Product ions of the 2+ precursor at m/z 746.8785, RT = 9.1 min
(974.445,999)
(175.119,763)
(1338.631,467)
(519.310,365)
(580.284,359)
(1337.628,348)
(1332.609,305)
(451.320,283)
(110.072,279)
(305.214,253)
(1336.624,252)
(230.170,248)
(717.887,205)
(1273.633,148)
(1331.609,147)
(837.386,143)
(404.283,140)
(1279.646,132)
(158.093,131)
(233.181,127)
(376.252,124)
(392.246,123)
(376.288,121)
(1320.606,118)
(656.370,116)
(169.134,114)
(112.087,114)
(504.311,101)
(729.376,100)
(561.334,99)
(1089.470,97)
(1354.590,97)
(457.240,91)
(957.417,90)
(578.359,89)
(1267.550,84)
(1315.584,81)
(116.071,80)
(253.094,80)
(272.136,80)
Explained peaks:
y1	175.119
y5	580.284
y8	837.386
y9	974.445
y10	1089.470
b1	404.283
b2	519.310
b3	656.370
b6²⁺	457.240
y1-NH3	158.093
y2-NH3	272.136
y9-NH3	957.417
a1	376.288
internal DH	253.094
imm H	110.072
imm R-NH3	112.087
intact tag	305.214
Ranked matches: {"(+304.21)-VDHAGEYGANR": "very high"}
Calculated mass: 1491.7391 Da | Precursor mass error: +2.2 ppm | Backbone bonds with an ion: 5 of 10 | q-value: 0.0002 | Neutral mass: 1491.742 Da

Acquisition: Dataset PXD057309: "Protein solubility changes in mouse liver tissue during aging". Sample origin: Mus musculus. Experimental condition: run type: fraction series; material: liver; fraction: 15. Digestion: trypsin. The fragmentation method was HCD, and the measurements were made on Orbitrap Exploris 480.